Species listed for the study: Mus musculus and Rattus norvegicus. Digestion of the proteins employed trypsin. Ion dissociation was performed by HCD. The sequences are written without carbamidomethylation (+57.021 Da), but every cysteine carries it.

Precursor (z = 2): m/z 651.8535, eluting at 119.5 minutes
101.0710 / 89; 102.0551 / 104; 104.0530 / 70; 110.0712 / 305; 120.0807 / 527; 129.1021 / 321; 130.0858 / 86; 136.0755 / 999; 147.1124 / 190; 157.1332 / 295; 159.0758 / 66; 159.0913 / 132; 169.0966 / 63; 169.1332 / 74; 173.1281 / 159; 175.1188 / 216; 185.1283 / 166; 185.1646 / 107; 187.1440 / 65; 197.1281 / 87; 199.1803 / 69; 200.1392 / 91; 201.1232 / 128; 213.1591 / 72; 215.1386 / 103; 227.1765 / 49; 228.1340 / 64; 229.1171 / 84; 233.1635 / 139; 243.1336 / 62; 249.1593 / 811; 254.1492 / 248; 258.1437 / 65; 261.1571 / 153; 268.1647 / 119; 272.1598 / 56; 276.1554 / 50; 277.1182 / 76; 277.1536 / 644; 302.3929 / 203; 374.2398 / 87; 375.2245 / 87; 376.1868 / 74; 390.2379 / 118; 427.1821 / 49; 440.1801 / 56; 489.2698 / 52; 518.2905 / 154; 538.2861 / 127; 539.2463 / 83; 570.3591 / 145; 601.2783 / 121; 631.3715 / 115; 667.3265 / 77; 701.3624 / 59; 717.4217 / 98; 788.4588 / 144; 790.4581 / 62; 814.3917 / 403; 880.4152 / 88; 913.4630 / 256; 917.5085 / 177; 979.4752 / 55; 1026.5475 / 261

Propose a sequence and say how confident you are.
LYLVFEYVEK, confident

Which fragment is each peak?
136.08 (immonium Y) | 249.16 (a2) | 277.15 (b2) | 120.08 (immonium F) | 814.39 (y6) | 129.10 (y1-H2O) | 1026.55 (y8) | 913.46 (y7) | 147.11 (y1) | 201.12 (int VE-CO) | 538.29 (y4) | 390.24 (b3) | 185.16 (int LV-CO) | 102.06 (immonium E) | 375.22 (y3) | 130.09 (y1-NH3) | 229.12 (int VE) | 539.25 (int VFEY) | 667.33 (y5) | 277.12 (int FE) | 376.19 (int VFE) | 213.16 (int LV) | 258.14 (y2-H2O) | 440.18 (int FEY) | 489.27 (int LVFE) | 276.16 (y2)

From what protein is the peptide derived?
Cyclin-dependent kinase-like 5 (Cdkl5, Q3UTQ8, Mus musculus), residues 85 to 94; number of other genes with the same peptide: 2.

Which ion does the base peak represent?
You are looking at immonium Y at m/z 136.0755, which corresponds to the immonium ion of tyrosine.